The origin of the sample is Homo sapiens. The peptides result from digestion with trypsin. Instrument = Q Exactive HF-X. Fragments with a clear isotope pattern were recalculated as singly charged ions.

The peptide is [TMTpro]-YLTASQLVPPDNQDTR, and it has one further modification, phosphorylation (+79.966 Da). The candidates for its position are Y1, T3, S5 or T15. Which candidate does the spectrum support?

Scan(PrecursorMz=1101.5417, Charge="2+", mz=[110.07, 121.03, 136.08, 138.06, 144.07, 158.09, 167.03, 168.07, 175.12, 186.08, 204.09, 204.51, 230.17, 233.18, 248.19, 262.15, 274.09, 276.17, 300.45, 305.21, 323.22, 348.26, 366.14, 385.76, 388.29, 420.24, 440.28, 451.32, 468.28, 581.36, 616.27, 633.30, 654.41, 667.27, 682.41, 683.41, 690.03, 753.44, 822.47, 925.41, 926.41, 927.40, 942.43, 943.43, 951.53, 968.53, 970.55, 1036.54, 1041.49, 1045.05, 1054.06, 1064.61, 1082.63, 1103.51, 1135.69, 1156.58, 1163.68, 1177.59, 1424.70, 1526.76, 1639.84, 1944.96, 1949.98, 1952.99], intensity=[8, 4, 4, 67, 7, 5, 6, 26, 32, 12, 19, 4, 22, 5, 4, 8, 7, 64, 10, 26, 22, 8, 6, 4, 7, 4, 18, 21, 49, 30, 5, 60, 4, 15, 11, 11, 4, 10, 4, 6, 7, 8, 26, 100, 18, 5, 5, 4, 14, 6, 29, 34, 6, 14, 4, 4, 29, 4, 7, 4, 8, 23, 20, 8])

The location is S5: [TMTpro]-YLTAS[Phospho]QLVPPDNQDTR. The modification must be on S5, not on T3, to fit b3 at 682.41 and b4 at 753.44. b1 at 468.28, b2 at 581.36 and b3 at 682.41 will fit S5 but will not fit Y1. The ions y2 at 276.17, y5 at 633.30 and y8 at 942.43 fit S5 and not T15.

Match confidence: 99%
Labelled peaks:
m/z 136.08: immonium Y
m/z 158.09: y1-NH3
m/z 175.12: y1
m/z 276.17: y2
m/z 305.21: whole tag
m/z 440.28: a1
m/z 468.28: b1
m/z 581.36: b2
m/z 616.27: y5-NH3
m/z 633.30: y5
m/z 654.41: a3
m/z 667.27: int PPDNQD
m/z 682.41: b3
m/z 753.44: b4
m/z 822.47: b5-H3PO4
m/z 942.43: y8
m/z 1041.49: y9